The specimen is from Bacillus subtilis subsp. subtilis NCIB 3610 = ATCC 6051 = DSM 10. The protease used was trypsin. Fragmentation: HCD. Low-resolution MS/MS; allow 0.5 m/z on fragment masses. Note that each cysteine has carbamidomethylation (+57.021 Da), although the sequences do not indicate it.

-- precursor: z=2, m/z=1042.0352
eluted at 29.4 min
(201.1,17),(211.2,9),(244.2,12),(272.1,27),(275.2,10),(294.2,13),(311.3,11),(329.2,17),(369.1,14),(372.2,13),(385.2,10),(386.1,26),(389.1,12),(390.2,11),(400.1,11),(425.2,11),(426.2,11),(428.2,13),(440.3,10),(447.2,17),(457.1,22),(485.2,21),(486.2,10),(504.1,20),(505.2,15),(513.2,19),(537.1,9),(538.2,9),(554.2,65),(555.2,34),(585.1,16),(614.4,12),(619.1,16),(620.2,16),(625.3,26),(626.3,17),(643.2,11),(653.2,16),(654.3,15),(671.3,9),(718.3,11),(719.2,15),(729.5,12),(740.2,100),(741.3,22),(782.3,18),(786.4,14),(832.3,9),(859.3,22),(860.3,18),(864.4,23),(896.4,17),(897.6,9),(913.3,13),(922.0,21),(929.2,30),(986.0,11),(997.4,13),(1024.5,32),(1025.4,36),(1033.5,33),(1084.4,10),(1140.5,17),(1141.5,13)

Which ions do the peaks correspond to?
y2 +PR = 272.1; y4 +AG = 400.1; y5 +G = 457.1; y6 +P = 554.2; y7 +A = 625.3; y9 +SF = 859.3; y12 +GSH = 1140.5; y13++ +S = 614.4; b5 = 513.2; b6 +L = 626.3; a4 = 386.1; a5 = 485.2; a3 or y3 = 329.2; y12 M+1 = 1141.5

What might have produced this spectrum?
- LKDGVLTESGSHSFAPGAGPR (confidence 0.99)

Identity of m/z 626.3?
The peak at m/z 626.3 comes from b6, that is, the first 6 residues (LKDGVL), charge 1+.

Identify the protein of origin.
6-phosphogluconolactonase (pgl, O34499), residues 175 to 195.

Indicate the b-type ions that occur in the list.
b5 and b6.